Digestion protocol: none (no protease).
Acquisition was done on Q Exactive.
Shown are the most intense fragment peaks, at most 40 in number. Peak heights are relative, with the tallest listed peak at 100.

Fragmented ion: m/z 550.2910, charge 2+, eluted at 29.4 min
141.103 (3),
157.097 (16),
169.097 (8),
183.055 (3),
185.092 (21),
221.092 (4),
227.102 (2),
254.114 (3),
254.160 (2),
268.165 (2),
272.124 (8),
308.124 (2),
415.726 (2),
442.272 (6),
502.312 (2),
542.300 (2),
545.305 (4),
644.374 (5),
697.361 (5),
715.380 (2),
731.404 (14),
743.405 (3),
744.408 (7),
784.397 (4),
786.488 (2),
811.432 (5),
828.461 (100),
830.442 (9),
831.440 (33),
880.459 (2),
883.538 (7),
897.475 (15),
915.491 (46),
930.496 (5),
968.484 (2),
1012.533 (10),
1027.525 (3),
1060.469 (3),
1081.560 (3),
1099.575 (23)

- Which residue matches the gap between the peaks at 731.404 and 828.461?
  Gap of 97.057 observed, consistent with residue mass 97.053 for proline (P).

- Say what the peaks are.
  - 157.097: a2
- 185.092: b2
- 254.114: b3-H2O
- 272.124: b3
- 545.305: y4
- 644.374: y5
- 697.361: internal-PSVREQ
- 731.404: y6
- 811.432: y7-NH3
- 828.461: y7
- 897.475: y8-H2O
- 915.491: y8
- 968.484: b9
- 1012.533: y9
- 1099.575: parent

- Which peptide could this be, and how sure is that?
  SPSPSVREQL (99%)